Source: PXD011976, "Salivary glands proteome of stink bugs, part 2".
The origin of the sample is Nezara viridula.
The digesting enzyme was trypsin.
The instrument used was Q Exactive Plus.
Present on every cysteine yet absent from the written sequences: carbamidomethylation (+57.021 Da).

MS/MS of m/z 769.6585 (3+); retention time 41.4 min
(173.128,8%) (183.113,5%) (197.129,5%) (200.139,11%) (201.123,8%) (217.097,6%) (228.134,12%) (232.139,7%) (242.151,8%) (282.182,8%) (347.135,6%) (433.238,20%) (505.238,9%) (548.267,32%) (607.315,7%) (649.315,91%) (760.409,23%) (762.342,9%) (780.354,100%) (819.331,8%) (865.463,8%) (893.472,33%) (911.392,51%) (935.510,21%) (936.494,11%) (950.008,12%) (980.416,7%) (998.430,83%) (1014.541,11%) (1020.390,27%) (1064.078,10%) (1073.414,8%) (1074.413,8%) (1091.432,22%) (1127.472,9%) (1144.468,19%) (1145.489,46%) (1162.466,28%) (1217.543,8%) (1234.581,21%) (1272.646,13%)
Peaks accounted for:
  433.238 y4
  548.267 y5 +D
  649.315 y6 +T
  780.354 y7 +M
  911.392 y8 +M
  998.430 y9 +S
  1145.489 y10 +F
  347.135 b4
  1020.390 b10
  1091.432 b11 +A
  1162.466 b12 +A
  200.139 y2-H2O
  201.123 y2-NH3
  762.342 y7-H2O
  980.416 y9-H2O
  1127.472 y10-H2O
  1073.414 b11-H2O
  1074.413 b11-NH3
  1144.468 b12-H2O
Rank 1: ASMGLDNESDAAFSMMTDNTAK
ID confidence: 0.90
Elemental formula: C92H147N25O38S3 | Explained intensity: 70% | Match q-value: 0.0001 | Protein: Protein sly1 homolog (NEZAVI_LOCUS15870, A0A9P0HSJ0) | Precursor neutral mass: 2305.954 Da